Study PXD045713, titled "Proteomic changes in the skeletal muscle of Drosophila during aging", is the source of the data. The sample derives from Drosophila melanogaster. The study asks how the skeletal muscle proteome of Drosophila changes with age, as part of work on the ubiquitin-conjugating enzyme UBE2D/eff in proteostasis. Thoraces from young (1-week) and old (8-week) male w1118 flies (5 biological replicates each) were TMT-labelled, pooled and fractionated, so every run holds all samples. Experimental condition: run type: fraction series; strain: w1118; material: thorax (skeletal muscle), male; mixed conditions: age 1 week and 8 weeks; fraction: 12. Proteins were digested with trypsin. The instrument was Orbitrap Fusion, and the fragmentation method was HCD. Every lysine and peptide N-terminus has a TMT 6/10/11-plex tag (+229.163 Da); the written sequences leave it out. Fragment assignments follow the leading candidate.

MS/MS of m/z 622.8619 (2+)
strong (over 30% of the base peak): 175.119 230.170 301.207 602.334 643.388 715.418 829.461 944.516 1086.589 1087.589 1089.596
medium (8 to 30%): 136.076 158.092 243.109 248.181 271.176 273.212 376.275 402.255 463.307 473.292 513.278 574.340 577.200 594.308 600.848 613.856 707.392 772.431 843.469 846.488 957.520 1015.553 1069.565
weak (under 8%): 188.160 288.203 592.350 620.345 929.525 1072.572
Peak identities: b(4) 602.334, whole tag 230.170, y(1) 175.119, b(5) 715.418, b(6) 829.461, y(8) 944.516, b(1) 301.207, y(5) 643.388, b(7) 957.520, a(1) 273.212, b(3) 473.292, y(7) 843.469, b(2) 402.255, a(4) 574.340, y(1)-NH3 158.092, prec-H2O++ 613.856, y(2)-NH3 271.176, y(6) 772.431, y(4)-NH3 513.278, int NQ 243.109, y(2) 288.203, a(7) 929.525
Peptide candidates: {"ATAELNQLR": 0.99}
Modified residues: only the fixed ones | Theoretical neutral mass: 1243.7087 Da | Bond coverage: 8 of 8 | Protein match: GM14169p (Mad1, Q95S25) | Protein positions: 153-161 | Organism: Drosophila melanogaster | Order not shown by the fragments: none